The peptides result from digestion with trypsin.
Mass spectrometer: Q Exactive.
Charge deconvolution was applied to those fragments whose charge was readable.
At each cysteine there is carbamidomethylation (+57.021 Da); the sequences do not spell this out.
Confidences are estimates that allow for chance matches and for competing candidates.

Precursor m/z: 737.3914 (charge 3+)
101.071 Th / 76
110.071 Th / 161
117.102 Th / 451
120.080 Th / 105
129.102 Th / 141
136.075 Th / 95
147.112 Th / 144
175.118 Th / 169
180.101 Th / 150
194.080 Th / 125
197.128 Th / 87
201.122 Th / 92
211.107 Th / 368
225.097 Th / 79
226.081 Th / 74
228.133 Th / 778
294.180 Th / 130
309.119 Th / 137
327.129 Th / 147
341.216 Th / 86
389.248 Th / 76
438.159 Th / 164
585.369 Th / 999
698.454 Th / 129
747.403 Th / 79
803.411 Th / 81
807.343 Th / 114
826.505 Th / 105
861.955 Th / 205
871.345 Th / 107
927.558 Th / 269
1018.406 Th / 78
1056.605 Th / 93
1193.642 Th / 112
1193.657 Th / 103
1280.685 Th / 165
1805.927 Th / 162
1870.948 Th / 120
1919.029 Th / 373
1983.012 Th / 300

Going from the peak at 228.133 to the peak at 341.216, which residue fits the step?
The spacing comes out at 113.083. That corresponds to leucine or isoleucine (L/I), residue mass 113.084.

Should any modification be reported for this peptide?
Yes. To be listed: oxidation on M4.

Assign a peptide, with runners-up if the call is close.
VQLM(ox)TQNVSHETQIPVTLR
Posterior probability: 0.99

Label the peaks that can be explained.
101.071 -> imm(Q), 110.071 -> imm(H), 175.118 -> y(1), 197.128 -> int PV, 201.122 -> int VT, 211.107 -> b(2)-NH3, 225.097 -> int SH, 228.133 -> b(2), 341.216 -> b(3), 389.248 -> y(3), 585.369 -> y(5), 698.454 -> y(6), 747.403 -> y(13)++, 826.505 -> y(7), 861.955 -> y(15)++, 927.558 -> y(8), 1056.605 -> y(9), 1193.657 -> y(10), 1280.685 -> y(11), 1919.029 -> y(17)-CH4SO, 1983.012 -> y(17)